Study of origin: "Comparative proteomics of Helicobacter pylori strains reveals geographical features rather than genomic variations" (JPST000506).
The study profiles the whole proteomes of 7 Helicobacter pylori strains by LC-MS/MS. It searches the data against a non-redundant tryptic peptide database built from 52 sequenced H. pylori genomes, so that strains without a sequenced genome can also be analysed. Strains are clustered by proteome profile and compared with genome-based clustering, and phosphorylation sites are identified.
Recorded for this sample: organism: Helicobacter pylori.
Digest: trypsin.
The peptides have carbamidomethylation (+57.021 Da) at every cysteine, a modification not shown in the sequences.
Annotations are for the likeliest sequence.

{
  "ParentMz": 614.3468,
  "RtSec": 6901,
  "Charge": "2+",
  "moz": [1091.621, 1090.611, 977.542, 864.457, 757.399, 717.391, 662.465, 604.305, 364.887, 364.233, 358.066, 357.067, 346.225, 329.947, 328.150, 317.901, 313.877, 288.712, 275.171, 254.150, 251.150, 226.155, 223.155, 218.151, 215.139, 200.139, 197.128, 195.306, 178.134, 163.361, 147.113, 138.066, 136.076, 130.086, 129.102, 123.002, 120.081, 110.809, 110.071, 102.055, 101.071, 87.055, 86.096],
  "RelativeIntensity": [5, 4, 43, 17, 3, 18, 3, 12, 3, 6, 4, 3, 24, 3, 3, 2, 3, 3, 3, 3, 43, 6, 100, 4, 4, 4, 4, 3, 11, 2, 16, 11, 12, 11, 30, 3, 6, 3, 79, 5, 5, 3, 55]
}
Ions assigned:
y1 147.113
y2 218.151
y3 275.171
y7 604.305
y8 717.391
y9 864.457
y10 977.542
b2 251.150
b3 364.233
y1-H2O 129.102
y1-NH3 130.086
y2-H2O 200.139
b3-H2O 346.225
a2 223.155
immonium L/I 86.096
immonium Q 101.071
immonium H 110.071
immonium F 120.081
Top candidate: HILFLGGSQGAK
Confidence: 0.99
Other possibilities: none found
PTMs: none | Chemical formula: C56H90N16O15 | Mass error: +1.5 ppm | Cleavages seen: 7 of 11 | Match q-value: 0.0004 | Source protein: UDP-N-acetylglucosamine--N-acetylmuramyl-(pentapeptide) pyrophosphoryl-undecaprenol N-acetylglucosamine transferase (murG, O25770) | Residues: 176-187 | Taxon: Helicobacter pylori | Neutral mass: 1226.679 Da | Order not shown by the fragments: H1-I2, G6-Q9